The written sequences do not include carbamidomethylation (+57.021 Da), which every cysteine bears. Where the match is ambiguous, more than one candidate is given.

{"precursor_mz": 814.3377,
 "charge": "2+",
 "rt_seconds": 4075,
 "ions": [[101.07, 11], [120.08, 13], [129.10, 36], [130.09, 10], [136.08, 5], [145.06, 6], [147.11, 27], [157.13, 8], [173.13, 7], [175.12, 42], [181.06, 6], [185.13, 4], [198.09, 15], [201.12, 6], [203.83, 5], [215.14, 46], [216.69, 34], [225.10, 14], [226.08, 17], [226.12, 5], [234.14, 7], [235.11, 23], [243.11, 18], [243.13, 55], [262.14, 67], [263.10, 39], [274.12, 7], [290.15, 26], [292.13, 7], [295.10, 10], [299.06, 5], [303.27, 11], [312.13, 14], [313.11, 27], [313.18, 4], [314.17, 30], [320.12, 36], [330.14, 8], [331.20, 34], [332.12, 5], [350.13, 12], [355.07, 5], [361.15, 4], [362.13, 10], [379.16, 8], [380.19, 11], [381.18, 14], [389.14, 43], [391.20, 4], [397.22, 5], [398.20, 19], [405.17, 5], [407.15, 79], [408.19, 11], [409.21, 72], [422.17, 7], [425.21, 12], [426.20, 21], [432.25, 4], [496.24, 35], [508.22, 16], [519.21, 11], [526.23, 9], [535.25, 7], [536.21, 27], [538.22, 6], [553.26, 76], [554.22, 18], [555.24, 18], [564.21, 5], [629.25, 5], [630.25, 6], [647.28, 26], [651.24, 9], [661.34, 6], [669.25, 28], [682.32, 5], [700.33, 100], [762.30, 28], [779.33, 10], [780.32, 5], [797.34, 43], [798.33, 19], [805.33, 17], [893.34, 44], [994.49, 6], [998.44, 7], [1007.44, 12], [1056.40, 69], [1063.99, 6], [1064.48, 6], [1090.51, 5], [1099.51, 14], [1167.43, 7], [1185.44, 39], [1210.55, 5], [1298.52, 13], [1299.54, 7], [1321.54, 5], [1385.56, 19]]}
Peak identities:
101.07	a1+
136.08	immonium Y
175.12	y1+
225.10	b2-H2O+
226.08	b2-NH3+
243.11	b2+
290.15	y2+
312.13	b3-H2O+
313.11	b3-NH3+
330.14	b3+
405.17	y3+
425.21	b4-H2O+
426.20	b4-NH3+
519.21	y4+
555.24	b5-NH3+
630.25	y5-NH3+
647.28	y5+
762.30	y6+
805.33	precursor-H2O++
893.34	y7+
1056.40	y8+
1167.43	y9-H2O+
1185.44	y9+
1298.52	y10+
1385.56	y11+
Candidate: QNSLEYMDQNDDR - very high, 99%
Mods: none
Formula: C64H98N20O28S
Intensity explained: 27%
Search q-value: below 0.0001
Protein's organism: Homo sapiens
Neutral mass: 1626.661 Da
Order not shown by the fragments: Q1-N2

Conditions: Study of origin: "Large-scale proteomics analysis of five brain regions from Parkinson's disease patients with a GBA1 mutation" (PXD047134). Sample source (organism): Homo sapiens. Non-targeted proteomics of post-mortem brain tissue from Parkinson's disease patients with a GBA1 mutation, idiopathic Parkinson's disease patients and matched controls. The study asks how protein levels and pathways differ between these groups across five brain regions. Conditions of this sample: material: brain tissue; clinical group: control. For digestion, trypsin was used. For these measurements the instrument was Q Exactive HF and fragmentation was done by HCD.